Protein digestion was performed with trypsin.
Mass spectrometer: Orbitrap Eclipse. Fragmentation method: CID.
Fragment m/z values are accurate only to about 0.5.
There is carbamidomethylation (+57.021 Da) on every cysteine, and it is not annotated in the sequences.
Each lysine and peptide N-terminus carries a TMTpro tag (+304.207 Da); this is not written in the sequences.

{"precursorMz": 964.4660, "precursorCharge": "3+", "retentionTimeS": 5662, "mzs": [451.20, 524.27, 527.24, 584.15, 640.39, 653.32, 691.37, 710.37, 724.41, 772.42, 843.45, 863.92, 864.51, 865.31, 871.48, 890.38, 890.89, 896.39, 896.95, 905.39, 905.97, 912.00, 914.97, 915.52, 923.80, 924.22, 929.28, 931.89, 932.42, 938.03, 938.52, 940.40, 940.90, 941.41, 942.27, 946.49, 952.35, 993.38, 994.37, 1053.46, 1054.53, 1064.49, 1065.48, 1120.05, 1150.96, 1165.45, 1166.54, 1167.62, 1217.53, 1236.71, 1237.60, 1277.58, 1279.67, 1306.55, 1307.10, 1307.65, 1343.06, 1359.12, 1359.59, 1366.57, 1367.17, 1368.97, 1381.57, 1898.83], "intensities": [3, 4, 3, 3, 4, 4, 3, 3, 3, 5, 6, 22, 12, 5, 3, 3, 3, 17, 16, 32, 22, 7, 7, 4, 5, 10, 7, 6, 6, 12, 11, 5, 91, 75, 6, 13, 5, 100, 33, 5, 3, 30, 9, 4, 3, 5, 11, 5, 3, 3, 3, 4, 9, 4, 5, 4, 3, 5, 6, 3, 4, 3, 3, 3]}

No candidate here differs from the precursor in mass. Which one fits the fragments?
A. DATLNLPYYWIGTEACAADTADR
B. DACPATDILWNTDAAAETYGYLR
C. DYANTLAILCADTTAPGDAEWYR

Option C.

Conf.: 0.99
Fragment assignments: [(524.27, "y3"), (653.32, "y4"), (691.37, "y12++"), (724.41, "y5"), (896.39, "y7"), (905.39, "b14-H2O++"), (940.90, "b15-H2O++"), (946.49, "y17-H2O++"), (993.38, "y8"), (994.37, "y8 iso1"), (1064.49, "y9"), (1065.48, "y9 iso1"), (1165.45, "y10"), (1166.54, "b8"), (1167.62, "b8 iso1"), (1236.71, "y22++"), (1277.58, "b21++"), (1279.67, "b9"), (1359.12, "b22++"), (1381.57, "y12"), (1898.83, "b15")]